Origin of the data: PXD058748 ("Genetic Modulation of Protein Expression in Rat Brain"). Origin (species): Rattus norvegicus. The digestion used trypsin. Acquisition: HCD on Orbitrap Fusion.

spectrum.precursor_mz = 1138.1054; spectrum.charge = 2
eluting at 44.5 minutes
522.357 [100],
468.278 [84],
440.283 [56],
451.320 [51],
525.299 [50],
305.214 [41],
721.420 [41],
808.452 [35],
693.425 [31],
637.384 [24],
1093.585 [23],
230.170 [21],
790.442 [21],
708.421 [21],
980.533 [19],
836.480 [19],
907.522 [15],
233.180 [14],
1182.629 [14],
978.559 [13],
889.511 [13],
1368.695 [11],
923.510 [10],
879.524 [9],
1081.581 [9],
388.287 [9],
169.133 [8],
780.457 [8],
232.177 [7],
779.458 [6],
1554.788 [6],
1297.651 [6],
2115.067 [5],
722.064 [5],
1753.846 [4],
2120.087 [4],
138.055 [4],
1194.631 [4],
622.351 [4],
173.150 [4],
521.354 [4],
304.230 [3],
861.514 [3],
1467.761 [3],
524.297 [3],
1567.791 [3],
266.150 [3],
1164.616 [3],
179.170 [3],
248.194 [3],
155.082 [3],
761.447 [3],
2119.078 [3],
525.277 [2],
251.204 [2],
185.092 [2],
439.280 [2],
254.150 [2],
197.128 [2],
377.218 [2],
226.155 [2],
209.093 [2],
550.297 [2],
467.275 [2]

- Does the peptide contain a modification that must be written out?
  Yes. The peptide carries the following: a TMTpro tag on the N-terminus and a TMTpro tag on K18.

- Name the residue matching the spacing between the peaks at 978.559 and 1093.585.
  Delta = 115.026; match: aspartate (D) (residue mass 115.027).

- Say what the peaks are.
  451.320 → y1
522.357 → y2
637.384 → y3
708.421 → y4
779.458 → y5
836.480 → y6
923.510 → y7
980.533 → y8
1081.581 → y9
1182.629 → y10
1297.651 → y11
1368.695 → y12
1467.761 → y13
1554.788 → y14
468.278 → b1
525.299 → b2
622.351 → b3
721.420 → b4
808.452 → b5
907.522 → b6
978.559 → b7
1093.585 → b8
1194.631 → b9
1567.791 → b14
1753.846 → b16
761.447 → y5-H2O
1164.616 → y10-H2O
790.442 → b5-H2O
889.511 → b6-H2O
440.283 → a1
693.425 → a4
780.457 → a5
879.524 → a6
155.082 → internal GP
169.133 → internal PV-CO
197.128 → internal PV
254.150 → internal GPV
305.214 → intact tag

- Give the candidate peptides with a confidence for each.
    (+304.21)-YGPVSVADTTGSGAADAK(+304.21)	firm, 99%

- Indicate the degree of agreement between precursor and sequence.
  The mass error is -1.2 ppm, as the calculated m/z is 1138.1067.

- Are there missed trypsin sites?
  No site was missed.

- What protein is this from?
  Elongation factor 1-beta (Eef1b2, A6IPG1), residues 79 to 96.